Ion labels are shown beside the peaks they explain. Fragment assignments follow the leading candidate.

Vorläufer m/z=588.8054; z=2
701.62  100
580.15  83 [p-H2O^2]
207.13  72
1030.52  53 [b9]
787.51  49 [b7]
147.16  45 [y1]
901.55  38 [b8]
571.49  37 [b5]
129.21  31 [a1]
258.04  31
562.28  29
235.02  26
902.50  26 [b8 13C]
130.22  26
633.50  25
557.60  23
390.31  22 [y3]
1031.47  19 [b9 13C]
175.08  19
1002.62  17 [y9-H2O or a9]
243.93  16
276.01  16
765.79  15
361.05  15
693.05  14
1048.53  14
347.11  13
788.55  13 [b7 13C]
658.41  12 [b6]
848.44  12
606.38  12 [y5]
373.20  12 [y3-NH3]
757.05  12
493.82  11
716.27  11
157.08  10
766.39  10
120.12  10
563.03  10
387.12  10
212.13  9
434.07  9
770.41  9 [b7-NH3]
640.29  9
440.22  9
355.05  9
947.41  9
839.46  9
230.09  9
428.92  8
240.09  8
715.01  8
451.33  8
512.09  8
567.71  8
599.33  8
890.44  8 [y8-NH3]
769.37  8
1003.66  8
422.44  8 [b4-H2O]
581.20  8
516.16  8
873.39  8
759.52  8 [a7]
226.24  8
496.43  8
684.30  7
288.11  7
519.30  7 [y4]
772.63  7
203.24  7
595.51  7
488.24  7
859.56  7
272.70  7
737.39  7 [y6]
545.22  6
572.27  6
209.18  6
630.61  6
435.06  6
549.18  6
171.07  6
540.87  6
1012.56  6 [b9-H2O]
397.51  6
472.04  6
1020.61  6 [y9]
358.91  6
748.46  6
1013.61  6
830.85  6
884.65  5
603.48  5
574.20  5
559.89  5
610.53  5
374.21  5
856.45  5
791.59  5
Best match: RLGIMSENEK 99%
PTMs: none; Monoisotopic mass: 1175.5969 Da; Precursor mass error: -0.5 ppm; Backbone bonds with an ion: 7 of 9; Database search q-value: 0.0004; Protein match: Phosphoribosylaminoimidazole-succinocarboxamide synthase (purC, B7L1X6); Taxon: Methylorubrum extorquens; Residues whose order the peaks leave open: L2-I4

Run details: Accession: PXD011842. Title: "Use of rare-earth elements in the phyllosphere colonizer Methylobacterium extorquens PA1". The sample was taken from Methylorubrum extorquens PA1. Conditions of this sample: strain: PA1; material: bacterial cells. Digestion was done with trypsin. For these measurements the instrument was Orbitrap Fusion and fragmentation was done by HCD. Expect fragment mass errors of up to 0.5 m/z.